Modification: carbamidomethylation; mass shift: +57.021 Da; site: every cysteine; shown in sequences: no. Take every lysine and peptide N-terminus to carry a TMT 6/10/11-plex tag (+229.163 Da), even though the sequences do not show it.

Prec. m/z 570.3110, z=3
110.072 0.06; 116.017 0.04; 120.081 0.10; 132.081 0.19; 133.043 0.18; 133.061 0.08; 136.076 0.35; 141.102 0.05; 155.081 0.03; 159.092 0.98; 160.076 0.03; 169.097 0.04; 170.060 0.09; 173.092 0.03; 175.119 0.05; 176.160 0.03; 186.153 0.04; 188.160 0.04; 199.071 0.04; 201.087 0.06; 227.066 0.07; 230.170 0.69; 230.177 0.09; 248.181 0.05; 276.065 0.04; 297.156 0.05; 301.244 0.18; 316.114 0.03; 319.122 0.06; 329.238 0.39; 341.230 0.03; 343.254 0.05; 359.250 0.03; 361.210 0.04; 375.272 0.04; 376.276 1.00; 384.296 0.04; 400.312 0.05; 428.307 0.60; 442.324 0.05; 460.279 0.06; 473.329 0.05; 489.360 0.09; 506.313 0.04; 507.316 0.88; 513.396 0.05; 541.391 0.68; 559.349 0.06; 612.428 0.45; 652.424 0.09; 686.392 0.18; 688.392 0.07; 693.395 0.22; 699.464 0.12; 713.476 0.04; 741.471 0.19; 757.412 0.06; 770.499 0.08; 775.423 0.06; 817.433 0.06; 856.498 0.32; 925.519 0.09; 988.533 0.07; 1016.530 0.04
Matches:
  VVLAEDCWMK	99%
PTMs: only the fixed ones
Calculated mass: 1707.9094 Da
Explained intensity: 71%
Bonds covered: 9 of 9
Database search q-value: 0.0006
Source protein: Guanidino acid hydrolase, mitochondrial (AGMAT, Q9BSE5)
Position in protein: 244-253
Species: Homo sapiens
Observed mass: 1707.911 Da
Stretches of unproven order: none
Labelled peaks: [(133.043, "imm C(cam)"), (159.092, "imm W"), (173.092, "internal AE-28"), (201.087, "internal AE"), (230.170, "intact tag"), (276.065, "internal DC"), (301.244, "a1"), (316.114, "internal AED"), (329.238, "b1"), (359.250, "y1-17"), (376.276, "y1"), (400.312, "a2"), (428.307, "b2"), (507.316, "y2"), (513.396, "a3"), (541.391, "b3"), (612.428, "b4"), (693.395, "y3"), (713.476, "a5"), (741.471, "b5"), (856.498, "b6"), (988.533, "a7"), (1016.530, "b7")]

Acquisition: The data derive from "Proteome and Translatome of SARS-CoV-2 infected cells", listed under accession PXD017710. Organism(s): Homo sapiens. The sample: run type: fraction series; material: cells; fraction: 5. The sample was digested using trypsin. The peptide ions were fragmented by HCD; the mass spectrometer was Q Exactive HF.